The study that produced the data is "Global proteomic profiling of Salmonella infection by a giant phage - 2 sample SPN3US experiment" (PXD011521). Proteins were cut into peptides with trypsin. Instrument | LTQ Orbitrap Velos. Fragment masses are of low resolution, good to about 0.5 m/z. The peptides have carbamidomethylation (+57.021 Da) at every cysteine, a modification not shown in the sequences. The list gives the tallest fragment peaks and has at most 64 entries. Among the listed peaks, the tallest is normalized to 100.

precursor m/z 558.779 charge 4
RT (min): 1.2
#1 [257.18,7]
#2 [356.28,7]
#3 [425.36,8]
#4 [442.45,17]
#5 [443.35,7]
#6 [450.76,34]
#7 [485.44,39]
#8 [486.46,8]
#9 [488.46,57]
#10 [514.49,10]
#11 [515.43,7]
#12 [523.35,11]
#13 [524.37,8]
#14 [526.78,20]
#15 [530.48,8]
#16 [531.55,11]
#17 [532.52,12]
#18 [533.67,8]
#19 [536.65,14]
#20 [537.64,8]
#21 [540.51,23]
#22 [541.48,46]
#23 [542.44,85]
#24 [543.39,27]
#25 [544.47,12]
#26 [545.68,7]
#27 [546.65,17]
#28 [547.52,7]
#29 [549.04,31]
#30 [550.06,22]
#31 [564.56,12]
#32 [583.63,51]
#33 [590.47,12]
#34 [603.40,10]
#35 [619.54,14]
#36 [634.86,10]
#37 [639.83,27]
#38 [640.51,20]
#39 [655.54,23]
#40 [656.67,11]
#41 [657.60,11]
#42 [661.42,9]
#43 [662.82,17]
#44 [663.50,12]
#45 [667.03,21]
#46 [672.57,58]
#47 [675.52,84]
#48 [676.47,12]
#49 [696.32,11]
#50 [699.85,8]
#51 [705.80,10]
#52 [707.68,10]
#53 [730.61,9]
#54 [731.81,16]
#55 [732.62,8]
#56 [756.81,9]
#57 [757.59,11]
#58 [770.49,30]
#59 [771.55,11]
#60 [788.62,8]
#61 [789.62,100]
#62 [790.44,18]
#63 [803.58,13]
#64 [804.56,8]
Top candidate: HYDHPVSPMDVALDIGPGLAK (prob. 99%)
Modifications: none
Chemical formula: C100H154N26O30S
Matched intensity: 52%
Bonds covered: 8 of 20
Observed mass: 2231.087 Da
Order taken from the database: H1-D10, P17-L19, A20-K21
Peak identities: 450.76 b12+++ | 485.44 y5 | 486.46 y5 isotope | 488.46 b13+++ | 542.44 y6 | 543.39 y6 isotope | 583.63 b16+++ | 590.47 b10++ | 639.83 b11++ | 655.54 y7 | 656.67 y7 isotope | 672.57 b19+++ | 675.52 b12++ | 770.49 y8 | 771.55 y8 isotope | 789.62 b14++